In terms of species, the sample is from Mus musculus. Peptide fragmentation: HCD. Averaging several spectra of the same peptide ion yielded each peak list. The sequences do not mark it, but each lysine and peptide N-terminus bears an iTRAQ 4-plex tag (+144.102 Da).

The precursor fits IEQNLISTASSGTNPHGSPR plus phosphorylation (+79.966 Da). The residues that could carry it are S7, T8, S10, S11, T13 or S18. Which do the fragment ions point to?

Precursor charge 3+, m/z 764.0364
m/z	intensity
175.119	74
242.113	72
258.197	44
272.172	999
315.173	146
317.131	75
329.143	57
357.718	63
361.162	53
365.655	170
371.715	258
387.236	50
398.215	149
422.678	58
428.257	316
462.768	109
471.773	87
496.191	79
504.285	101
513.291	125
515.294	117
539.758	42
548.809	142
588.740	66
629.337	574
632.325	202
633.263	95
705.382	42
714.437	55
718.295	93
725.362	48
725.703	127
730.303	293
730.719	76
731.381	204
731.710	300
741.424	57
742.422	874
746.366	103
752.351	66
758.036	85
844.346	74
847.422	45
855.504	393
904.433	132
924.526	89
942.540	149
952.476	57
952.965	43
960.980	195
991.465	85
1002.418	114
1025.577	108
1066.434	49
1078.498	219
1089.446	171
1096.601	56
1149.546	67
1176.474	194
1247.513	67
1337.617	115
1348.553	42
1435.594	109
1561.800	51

The modification is placed on S18, which gives IEQNLISTASSGTNPHGS(+79.97)PR. On the basis of y6^2+ at 365.655, y4 at 496.191 and y6 at 730.303, the site that fits is S18, not T13. There is a fit between y6^2+ at 365.655, y6 at 730.303 and y9 at 1002.418 and S18, and none between y6^2+ at 365.655, y6 at 730.303 and y9 at 1002.418 and S11. Agreement with y6^2+ at 365.655, y6 at 730.303 and y10 at 1089.446 is found for S18 but not for S10.

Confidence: 0.99
Peak identities:
175.119,y1
272.172,y2
496.191,y4
317.131,y5^2+
730.303,y6
365.655,y6^2+
844.346,y7
422.678,y7^2+
1002.418,y9
1089.446,y10
1176.474,y11
588.740,y11^2+
1247.513,y12
1348.553,y13
1435.594,y14
718.295,y14^2+
387.236,b2
515.294,b3
629.337,b4
742.422,b5
855.504,b6
942.540,b7
398.215,y4-H3PO4
632.325,y6-H3PO4
746.366,y7-H3PO4
847.422,y8-H3PO4
904.433,y9-H3PO4
991.465,y10-H3PO4
1078.498,y11-H3PO4
539.758,y11-H3PO4^2+
1149.546,y12-H3PO4
1337.617,y14-H3PO4
924.526,b7-H2O
1025.577,b8-H2O
960.980,b18-H3PO4^2+
714.437,a5
731.381,prec-H3PO4^3+
758.036,prec-H2O^3+
428.257,internal NLIS
731.710,prec-H3PO4^3+ isotope